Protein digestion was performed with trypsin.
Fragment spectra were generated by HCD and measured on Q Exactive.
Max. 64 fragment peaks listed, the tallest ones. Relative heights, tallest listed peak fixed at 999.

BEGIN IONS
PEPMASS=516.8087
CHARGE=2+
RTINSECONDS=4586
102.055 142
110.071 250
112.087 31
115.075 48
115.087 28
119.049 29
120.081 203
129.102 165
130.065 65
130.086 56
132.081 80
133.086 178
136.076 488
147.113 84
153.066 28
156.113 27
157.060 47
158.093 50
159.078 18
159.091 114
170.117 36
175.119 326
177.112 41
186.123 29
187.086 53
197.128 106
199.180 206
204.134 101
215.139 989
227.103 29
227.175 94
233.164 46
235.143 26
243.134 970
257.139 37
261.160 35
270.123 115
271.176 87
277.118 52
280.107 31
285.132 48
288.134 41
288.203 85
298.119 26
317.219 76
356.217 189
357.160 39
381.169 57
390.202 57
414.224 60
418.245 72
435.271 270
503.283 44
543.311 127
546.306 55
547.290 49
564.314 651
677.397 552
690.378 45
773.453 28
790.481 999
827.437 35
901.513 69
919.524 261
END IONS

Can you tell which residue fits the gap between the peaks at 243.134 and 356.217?
Spacing 113.083 -> leucine or isoleucine (L/I), residue mass 113.084.

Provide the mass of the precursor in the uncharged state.
(m/z − 1.00728) × 2 = 1031.603 Da.

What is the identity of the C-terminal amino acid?
Arginine, R.

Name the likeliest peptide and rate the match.
LELIEFLR
Confidence: near certain
Lower-ranked matches: none

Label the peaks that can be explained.
y1 +R: 175.12
y2 +L: 288.20
y3 +F: 435.27
y4 +E: 564.31
y5 +I: 677.40
y6 +L: 790.48
y7 +E: 919.52
b2 +LE: 243.13
b3 +L: 356.22
y1-NH3: 158.09
y2-NH3: 271.18
y3-NH3: 418.25
y4-H2O: 546.31
y4-NH3: 547.29
y6-NH3: 773.45
y7-H2O: 901.51
a2: 215.14
internal LI-CO: 199.18
internal LI: 227.18
internal FL-CO: 233.16
internal FL: 261.16
internal EF: 277.12
internal IEF: 390.20
internal LIEF: 503.28
imm(E): 102.06
imm(R-NH3): 112.09
imm(F): 120.08

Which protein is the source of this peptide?
Large subunit GTPase 1 homolog (Ns3, Q9W590), residues 318 to 325.

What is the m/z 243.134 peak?
m/z 243.134 represents b2, namely the first 2 residues (LE), charge 1+.

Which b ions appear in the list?
b2 and b3.